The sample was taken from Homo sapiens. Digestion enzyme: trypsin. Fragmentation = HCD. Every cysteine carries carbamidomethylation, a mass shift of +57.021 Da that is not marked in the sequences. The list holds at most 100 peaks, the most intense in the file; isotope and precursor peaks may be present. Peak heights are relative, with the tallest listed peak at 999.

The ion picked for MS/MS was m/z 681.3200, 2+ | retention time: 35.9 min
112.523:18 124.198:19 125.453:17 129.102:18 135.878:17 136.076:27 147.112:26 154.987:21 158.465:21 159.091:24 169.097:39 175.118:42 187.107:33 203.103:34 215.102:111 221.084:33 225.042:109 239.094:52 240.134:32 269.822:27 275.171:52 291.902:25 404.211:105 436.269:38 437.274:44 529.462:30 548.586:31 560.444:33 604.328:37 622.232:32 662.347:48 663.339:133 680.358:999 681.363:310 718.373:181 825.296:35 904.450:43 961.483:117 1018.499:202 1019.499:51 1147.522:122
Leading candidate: VDEGGWNTVQ[+0.9840]GAK (confident, 99%)
Modifications: deamidation on Q10
Monoisotopic mass: 1360.6259 Da
Precursor error: -0.3 ppm
Protein: Eukaryotic translation initiation factor 4 gamma 3 (EIF4G3, O43432)
Residues: 1030-1042
Protein's organism: Homo sapiens
Precursor neutral mass: 1360.625 Da
Peaks accounted for: y1-H2O 129.102, y1 147.112, imm W 159.091, a2 187.107, b2 215.102, y3 275.171, y4 404.211, y6 604.328, y7 718.373, y8 904.450, y9 961.483, y10 1018.499, y10 iso1 1019.499, y11 1147.522